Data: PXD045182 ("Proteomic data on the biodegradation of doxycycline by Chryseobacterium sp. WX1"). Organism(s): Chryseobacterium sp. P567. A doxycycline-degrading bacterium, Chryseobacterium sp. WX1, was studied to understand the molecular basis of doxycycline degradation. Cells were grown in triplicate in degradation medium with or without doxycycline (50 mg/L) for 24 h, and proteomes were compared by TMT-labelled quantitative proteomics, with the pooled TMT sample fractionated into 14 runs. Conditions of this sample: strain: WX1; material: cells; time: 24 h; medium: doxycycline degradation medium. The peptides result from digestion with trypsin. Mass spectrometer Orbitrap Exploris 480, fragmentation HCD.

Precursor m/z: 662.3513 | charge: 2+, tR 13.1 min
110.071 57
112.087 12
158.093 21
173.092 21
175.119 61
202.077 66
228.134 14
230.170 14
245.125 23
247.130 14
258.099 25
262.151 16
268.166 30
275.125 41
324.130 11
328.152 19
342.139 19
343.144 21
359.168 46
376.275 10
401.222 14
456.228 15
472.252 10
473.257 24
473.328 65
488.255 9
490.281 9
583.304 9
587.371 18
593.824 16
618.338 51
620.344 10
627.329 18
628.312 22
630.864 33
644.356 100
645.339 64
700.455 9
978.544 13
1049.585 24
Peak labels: 376.275 -> y1 | 473.328 -> y2 | 587.371 -> y3 | 700.455 -> y4 | 978.544 -> y6 | 1049.585 -> y7 | 593.824 -> y8++ | 275.125 -> b2 | 328.152 -> b3-H2O | 247.130 -> a2 | 324.130 -> HAD internal | 110.071 -> immonium H | 230.170 -> tag ion
Leading candidate: HHADYLNPK[TMT6plex], probability 99%
Formula: C57[13C]4H91N16[15N]O16
Error: -4.1 ppm
Cleavages seen: 7 of 8
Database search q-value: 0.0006
Stretches of unproven order: D4-Y5